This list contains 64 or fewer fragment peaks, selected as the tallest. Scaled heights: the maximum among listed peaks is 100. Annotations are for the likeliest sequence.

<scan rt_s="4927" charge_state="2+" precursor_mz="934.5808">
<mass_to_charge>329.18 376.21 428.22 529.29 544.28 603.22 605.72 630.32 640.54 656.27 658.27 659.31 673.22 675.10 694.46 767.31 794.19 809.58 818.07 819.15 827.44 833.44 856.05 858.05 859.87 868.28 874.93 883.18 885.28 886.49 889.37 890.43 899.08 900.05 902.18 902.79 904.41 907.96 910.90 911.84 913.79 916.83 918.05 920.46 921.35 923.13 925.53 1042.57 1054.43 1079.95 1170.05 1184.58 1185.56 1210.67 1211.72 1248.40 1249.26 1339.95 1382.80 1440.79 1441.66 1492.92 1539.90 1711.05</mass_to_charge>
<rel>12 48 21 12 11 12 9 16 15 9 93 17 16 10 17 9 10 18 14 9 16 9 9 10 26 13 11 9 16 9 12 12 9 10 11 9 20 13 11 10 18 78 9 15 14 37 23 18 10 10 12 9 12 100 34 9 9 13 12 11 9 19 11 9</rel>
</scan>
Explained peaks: 376.21 y1 +K(+229.16) | 1210.67 y9 | 605.72 y9^2 | 1440.79 y11 +TE | 1539.90 y12 +V | 329.18 b1 +(+229.16)-V | 428.22 b2 +V | 529.29 b3 +T | 658.27 b4 +E | 1492.92 b12 | 630.32 a4 | 925.53 parent-H2O^2 | 659.31 b4+i | 1211.72 y9+i | 1441.66 y11+i
Best match: (+229.16)-VVTEPPVVTLLDK(+229.16) (high, 99%)
Modifications: a TMT 6/10/11-plex tag on the N-terminus and a TMT 6/10/11-plex tag on K13; Chemical formula: C81[13C]8H152N16[15N]2O24; Calculated monoisotopic mass: 1867.1436 Da; Mass error: +1.8 ppm; Explained intensity: 39%; Backbone bonds with an ion: 5 of 12; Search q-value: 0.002; Organism: Homo sapiens

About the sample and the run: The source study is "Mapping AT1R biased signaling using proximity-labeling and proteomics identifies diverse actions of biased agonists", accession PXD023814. Taxonomy: Homo sapiens. Conditions of this sample: material: cells (streptavidin-enriched proximity-labeled proteins); genotype: doxycycline-inducible AT1R-APEX overexpression; extract: biotin-streptavidin enrichment; method: TMT multiplexed labeling, Orbitrap. Digestion: trypsin. Peptide fragmentation: CID. Fragments were measured at unit resolution, so match them within 0.5 m/z.